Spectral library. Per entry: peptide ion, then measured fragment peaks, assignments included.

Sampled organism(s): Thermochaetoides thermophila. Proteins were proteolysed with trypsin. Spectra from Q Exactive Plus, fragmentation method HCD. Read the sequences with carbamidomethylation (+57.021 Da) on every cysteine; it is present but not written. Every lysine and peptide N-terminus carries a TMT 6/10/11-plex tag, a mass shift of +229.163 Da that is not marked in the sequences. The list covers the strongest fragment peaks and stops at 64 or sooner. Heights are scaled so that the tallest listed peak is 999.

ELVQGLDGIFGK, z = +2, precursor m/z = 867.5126
(110.071 305) (120.080 400)(imm F)
(136.075 185) (159.091 126)
(173.149 75) (173.461 97)
(173.470 496) (175.118 103)
(176.159 70) (212.102 149)
(230.170 999)(whole tag) (248.180 279)
(331.217 155)(a(1)) (359.212 505)(b(1))
(376.275 450)(y(1)) (390.714 79)
(416.250 70) (433.295 471)(y(2))
(444.300 159)(a(2)) (472.296 522)(b(2))
(473.328 131) (490.319 107)
(504.768 93) (529.320 95)
(530.351 170) (543.369 90)(a(3))
(571.364 619)(b(3)) (580.364 393)(y(3))
(602.300 72) (658.361 120)
(693.409 73) (694.408 288)
(699.423 356)(b(4)) (706.395 119)
(750.470 859)(y(5)) (756.449 231)(b(5))
(785.965 111) (787.401 203)
(809.437 199) (858.510 174)(p-H2O^2)
(859.006 268)(p-NH3^2) (865.499 334)(y(6))
(878.407 551) (934.476 113)
(956.507 105) (978.581 105)(y(7))
(984.556 664)(b(7)) (1005.513 92)
(1035.601 454)(y(8)) (1041.581 221)(b(8))
(1057.554 104) (1089.502 258)
(1127.661 71) (1146.633 234)(y(9)-NH3)
(1154.657 249)(b(9)) (1163.663 248)(y(9))
(1164.651 106) (1262.727 237)(y(10))
(1301.727 101)(b(10)) (1331.637 74)
(1375.815 143)(y(11)) (1376.800 112)
(1575.888 89) (1576.890 352)
P(correct): 99%

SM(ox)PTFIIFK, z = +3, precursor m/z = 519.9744
(110.071 22) (120.080 290)(imm F)
(149.045 20) (167.055 50)
(171.112 45) (173.468 43)
(181.097 43) (186.626 22)
(199.180 45) (230.169 78)(whole tag)
(232.622 35) (233.164 79)(FI-CO internal)
(248.180 44) (261.159 24)(FI internal)
(276.669 19) (281.050 19)
(285.675 20) (289.160 20)
(290.667 50) (299.061 184)
(299.672 20) (308.669 88)
(317.201 31)(b(1)) (317.675 35)
(322.666 398) (331.671 112)
(344.975 36) (359.027 26)
(376.274 394)(y(1)) (382.203 48)
(396.200 82) (400.238 33)(b(2)-CH4SO)
(415.035 38) (433.295 20)
(464.236 270)(b(2)) (472.294 25)
(522.339 42) (523.343 999)(y(2))
(533.326 26) (580.329 18)
(585.379 17) (598.339 50)(b(4)-CH4SO)
(618.310 33) (630.392 34)
(635.425 28) (636.427 597)(y(3))
(644.326 165)(b(4)-H2O) (662.336 190)(b(4))
(700.407 27) (717.412 64)
(745.407 130)(b(5)-CH4SO) (749.510 149)(y(4))
(765.373 20) (781.410 103)(a(5))
(791.395 39)(b(5)-H2O) (808.405 26)
(809.405 545)(b(5)) (828.463 31)
(830.495 22) (858.489 80)(b(6)-CH4SO)
(894.493 43)(a(6)) (896.580 78)(y(5))
(922.489 259)(b(6)) (1035.568 21)(b(7))
P(correct): 99%

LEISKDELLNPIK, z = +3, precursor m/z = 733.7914
(173.149 39) (173.464 42)
(199.107 30) (227.102 134)
(230.170 400)(whole tag) (248.180 51)
(293.710 52)(y(3)^2) (315.259 65)(a(1))
(343.253 125)(b(1)) (376.275 446)(y(1))
(390.165 138) (429.284 27)
(432.293 29) (472.296 172)(b(2))
(489.358 78)(y(2)) (490.318 44)
(503.249 77) (515.339 43)(b(5)^2)
(568.400 32)(y(3)-H2O) (572.350 33)
(572.851 512)(b(6)^2) (585.374 70)
(586.412 929)(y(3)) (591.365 114)
(623.375 81) (636.874 39)
(637.373 527)(b(7)^2) (672.413 29)(b(4))
(679.917 161) (683.430 53)(y(4)-NH3)
(693.418 47) (693.915 561)(b(8)^2)
(700.455 459)(y(4)) (704.450 60)
(719.113 28) (727.786 175)(p-H2O^3)
(728.117 500)(p-NH3^3) (736.459 149)
(749.957 36) (750.456 530)(b(9)^2)
(764.478 29)(y(9)^2) (784.970 29)
(793.482 116) (806.978 60)
(807.479 999)(b(10)^2) (813.539 206)(y(5))
(821.476 33) (824.512 30)
(833.494 71) (856.006 65)(b(11)^2)
(856.506 80)(b(11)^2+i) (864.536 100)(y(11)^2)
(912.547 81)(b(12)^2) (926.621 96)(y(6))
(929.058 141)(y(12)^2) (964.533 80)
(985.600 131) (990.576 30)
(1012.608 53) (1013.107 93)
(1021.119 178) (1021.618 629)
(1055.665 111)(y(7)) (1386.820 29)(b(8))
P(correct): 99%

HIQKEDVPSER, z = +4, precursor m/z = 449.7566
(110.071 308)(imm H) (170.120 69)
(173.149 59) (173.468 182)
(175.118 314)(y(1)) (184.118 69)(b(1)^2)
(227.142 209) (230.169 694)(whole tag)
(232.626 56) (241.139 98)
(244.626 216)(y(4)^2) (248.180 452)
(249.172 78) (289.206 244)
(290.690 65) (298.652 181)
(304.689 139)(b(3)^2) (311.186 55)
(312.177 140) (322.547 139)(b(4)^3)
(339.233 115)(a(1)) (344.212 149)
(365.561 123)(b(5)^3) (367.228 605)(b(1))
(376.274 232) (391.192 274)(y(3))
(398.230 79) (403.903 558)(b(6)^3)
(414.289 129) (421.751 72)
(433.295 151) (437.774 159)
(470.233 55)(y(4)-H2O) (471.217 125)(y(4)-NH3)
(473.327 93) (475.343 124)
(480.312 204)(b(2)) (481.271 57)
(488.245 999)(y(4)) (494.281 65)
(516.274 78) (537.800 61)
(545.810 87) (548.322 99)
(560.358 86) (587.313 153)(y(5))
(594.819 95)(y(8)^2) (595.876 159)
(596.295 60) (596.378 365)
(597.881 412) (602.343 213)
(604.853 74) (605.351 687)(b(6)^2)
(654.885 59)(b(7)^2) (659.358 84)
(659.864 174) (677.363 59)
(702.339 82)(y(6)) (713.364 73)
(730.392 141)(QKED internal) (774.420 87)
(1034.617 56) (1054.573 55)
P(correct): 99%

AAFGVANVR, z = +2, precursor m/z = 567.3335
(112.086 55)(imm R-NH3) (158.092 78)(y(1)-NH3)
(173.463 136) (173.473 60)
(175.119 511)(y(1)) (183.149 101)
(186.086 72) (186.122 53)
(211.143 64) (214.117 42)
(230.169 529)(whole tag) (248.179 55)
(257.160 92)(y(2)-NH3) (273.212 145)(a(1))
(287.190 42) (301.206 263)(b(1))
(303.220 67) (304.160 559)
(331.217 141) (341.107 42)
(344.247 66)(a(2)) (371.202 92)(y(3)-NH3)
(372.243 162)(b(2)) (373.721 51)
(376.274 159) (425.213 41)
(442.238 63)(y(4)-NH3) (459.266 53)(y(4))
(463.306 501) (473.253 214)
(513.753 40) (519.311 109)(b(3))
(527.336 55) (544.329 63)
(544.787 43) (558.329 115)(y(5))
(562.375 416) (572.323 283)
(576.333 372)(b(4)) (615.355 151)(y(6))
(647.406 110)(a(5)) (675.402 460)(b(5))
(675.460 90) (700.381 174)
(746.438 395)(b(6)) (762.424 257)(y(7))
(772.511 180) (801.386 58)
(802.389 160) (814.417 51)
(828.442 154) (829.446 368)
(832.482 70)(a(7)) (833.461 434)(y(8))
(860.480 526)(b(7)) (904.500 326)
(912.423 52) (929.450 415)
(958.497 54) (959.552 106)(b(8))
(960.537 58) (961.518 68)
(975.531 207) (976.540 999)
P(correct): 99%

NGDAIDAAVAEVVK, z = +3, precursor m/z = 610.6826
(106.386 20) (120.081 16)
(143.117 35)(AV-CO internal) (171.112 67)(AV internal)
(173.092 30)(AE-CO internal) (173.462 20)
(173.471 32) (187.071 34)(DA internal)
(201.086 115)(AE internal) (201.123 24)(ID-CO internal)
(229.118 97)(ID internal) (230.170 89)(whole tag)
(238.176 13)(y(2)^2) (239.094 28)
(242.150 18)(AAV internal) (248.180 23)
(258.108 22)(DAA internal) (285.009 17)
(299.061 29) (300.154 121)(DAI internal)
(327.691 28) (341.689 21)
(350.694 203) (355.069 123)
(375.271 28) (376.274 579)(y(1))
(399.199 26) (407.706 20)
(408.207 322) (443.224 28)
(443.726 527) (474.340 34)
(475.343 999)(y(2)) (478.742 20)
(479.244 406) (516.260 96)(b(3))
(528.778 144) (564.297 39)
(573.407 19) (574.411 463)(y(3))
(586.298 16) (587.297 390)(b(4))
(672.389 15)(a(5)) (685.444 57)(y(4)-H2O)
(700.381 154)(b(5)) (702.452 19)
(703.454 440)(y(4)) (738.468 15)
(756.480 19)(y(5)-H2O) (773.489 27)
(774.491 529)(y(5)) (814.403 30)
(815.408 634)(b(6)) (873.559 96)(y(6))
(885.445 20) (886.445 392)(b(7))
(929.487 42)(a(8)) (939.470 24)(b(8)-H2O)
(944.599 22)(y(7)) (956.479 40)
(957.482 937)(b(8)) (1056.550 133)(b(9))
(1127.588 42)(b(10)) (1256.630 40)(b(11))
P(correct): 99%